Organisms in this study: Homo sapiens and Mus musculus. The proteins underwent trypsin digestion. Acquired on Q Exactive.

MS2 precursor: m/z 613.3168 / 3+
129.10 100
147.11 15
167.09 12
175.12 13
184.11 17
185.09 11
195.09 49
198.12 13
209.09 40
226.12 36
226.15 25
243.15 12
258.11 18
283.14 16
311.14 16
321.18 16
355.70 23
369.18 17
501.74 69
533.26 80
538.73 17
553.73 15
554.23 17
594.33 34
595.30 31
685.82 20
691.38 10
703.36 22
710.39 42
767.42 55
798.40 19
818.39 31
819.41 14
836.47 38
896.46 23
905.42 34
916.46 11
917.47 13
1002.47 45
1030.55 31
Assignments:
y1-H2O	129.10
y1	147.11
b2-NH3	226.12
b2	243.15
y3	321.18
int(PAAE)	369.18
y10^2	501.74
y5	533.26
int(PKPAAE)	594.33
y14^2	685.82
y7	703.36
y16^2	798.40
y8	818.39
b8	836.47
y9	905.42
y10	1002.47
Assignment: NKPKPAAEPSN(+0.98)GIPDSSK
Confidence: very strong
Modifications: deamidation on N11
Chemical formula: C78H128N22O29
Theoretical neutral mass: 1836.9218 Da
Intensity explained: 53%
Bond coverage: 9 of 17
Taxon: Homo sapiens
Measured neutral mass: 1836.929 Da
Residues the ladder does not order: N1-K2, P3-K4, P5-E8, G12-I13, P14-D15